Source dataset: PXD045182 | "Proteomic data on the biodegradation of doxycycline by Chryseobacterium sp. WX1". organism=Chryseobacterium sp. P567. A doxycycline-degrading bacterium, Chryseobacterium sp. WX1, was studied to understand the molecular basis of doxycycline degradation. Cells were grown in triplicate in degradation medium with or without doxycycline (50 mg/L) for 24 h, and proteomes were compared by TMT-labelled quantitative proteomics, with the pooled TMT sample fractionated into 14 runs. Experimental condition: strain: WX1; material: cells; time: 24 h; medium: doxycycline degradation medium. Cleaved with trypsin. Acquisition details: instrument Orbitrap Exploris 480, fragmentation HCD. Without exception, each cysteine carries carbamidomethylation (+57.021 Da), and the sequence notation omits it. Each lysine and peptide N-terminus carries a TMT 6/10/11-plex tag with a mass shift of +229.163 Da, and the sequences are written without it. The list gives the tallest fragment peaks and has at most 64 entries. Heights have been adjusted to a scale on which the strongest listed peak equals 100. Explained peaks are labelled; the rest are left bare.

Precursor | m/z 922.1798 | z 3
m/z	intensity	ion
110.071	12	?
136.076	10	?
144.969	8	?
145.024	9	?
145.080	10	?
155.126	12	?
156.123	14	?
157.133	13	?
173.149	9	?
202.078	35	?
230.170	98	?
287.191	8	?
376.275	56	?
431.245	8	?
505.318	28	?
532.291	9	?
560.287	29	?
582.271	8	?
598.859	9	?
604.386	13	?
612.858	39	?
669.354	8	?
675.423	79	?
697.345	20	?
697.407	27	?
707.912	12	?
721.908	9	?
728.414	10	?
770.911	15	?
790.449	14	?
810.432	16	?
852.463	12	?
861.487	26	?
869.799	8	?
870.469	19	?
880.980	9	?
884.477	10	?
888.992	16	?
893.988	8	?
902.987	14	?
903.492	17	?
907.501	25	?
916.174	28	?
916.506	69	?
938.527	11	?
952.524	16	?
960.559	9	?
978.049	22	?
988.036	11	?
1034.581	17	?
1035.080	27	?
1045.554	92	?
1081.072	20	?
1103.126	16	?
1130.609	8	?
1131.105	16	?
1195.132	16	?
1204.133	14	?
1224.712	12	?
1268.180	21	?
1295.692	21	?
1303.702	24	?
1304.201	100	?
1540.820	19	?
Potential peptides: no confident match